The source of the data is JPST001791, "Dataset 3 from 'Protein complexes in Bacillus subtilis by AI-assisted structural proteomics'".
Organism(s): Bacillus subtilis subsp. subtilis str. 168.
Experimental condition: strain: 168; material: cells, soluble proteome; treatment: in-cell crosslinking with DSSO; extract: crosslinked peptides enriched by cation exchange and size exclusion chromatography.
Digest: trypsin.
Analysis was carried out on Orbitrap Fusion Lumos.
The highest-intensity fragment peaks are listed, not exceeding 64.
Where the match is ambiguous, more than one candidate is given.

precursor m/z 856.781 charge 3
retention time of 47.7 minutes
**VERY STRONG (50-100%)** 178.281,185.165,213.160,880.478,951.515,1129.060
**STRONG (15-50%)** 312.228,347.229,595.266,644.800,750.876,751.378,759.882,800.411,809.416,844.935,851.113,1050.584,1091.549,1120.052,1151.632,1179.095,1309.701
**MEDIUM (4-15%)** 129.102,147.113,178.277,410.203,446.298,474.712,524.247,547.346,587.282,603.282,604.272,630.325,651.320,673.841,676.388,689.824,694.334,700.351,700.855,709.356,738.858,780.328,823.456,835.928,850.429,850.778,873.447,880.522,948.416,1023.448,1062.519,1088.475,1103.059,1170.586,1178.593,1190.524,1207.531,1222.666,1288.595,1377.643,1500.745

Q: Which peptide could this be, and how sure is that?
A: VIVPDSAHGTNPASATVAGFETVTVK, almost certain

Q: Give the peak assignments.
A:
- 129.102: y1-H2O
- 147.113: y1
- 185.165: a2
- 213.160: b2
- 312.228: b3
- 347.229: y3
- 446.298: y4
- 547.346: y5
- 630.325: b13^2+
- 673.841: b14^2+
- 676.388: y6
- 700.351: b15-H2O^2+
- 700.855: b15-H2O^2+ iso1
- 709.356: b15^2+
- 750.876: b16-H2O^2+
- 751.378: b16-H2O^2+ iso1
- 759.882: b16^2+
- 800.411: b17-H2O^2+
- 809.416: b17^2+
- 823.456: y7
- 835.928: b18-H2O^2+
- 844.935: b18^2+
- 850.778: prec-H2O^3+
- 851.113: prec-NH3^3+
- 873.447: b19^2+
- 880.478: y8
- 951.515: y9
- 1050.584: y10
- 1091.549: b11
- 1120.052: y23-H2O^2+
- 1129.060: y23^2+
- 1151.632: y11
- 1170.586: b12-H2O
- 1178.593: y24^2+
- 1179.095: y24^2+ iso1
- 1222.666: y12
- 1309.701: y13
- 1500.745: b16-H2O

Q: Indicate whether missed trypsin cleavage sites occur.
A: There are none.

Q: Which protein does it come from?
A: Probable glycine dehydrogenase (decarboxylating) subunit 2 (gcvPB, P54377), residues 166 to 191.

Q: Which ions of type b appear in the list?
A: b2, b3, b11, b13, b14, b15, b16, b17, b18 and b19.

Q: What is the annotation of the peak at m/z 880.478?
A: At m/z 880.478 the ion is y8, which denotes the last 8 residues (GFETVTVK), charge 1+.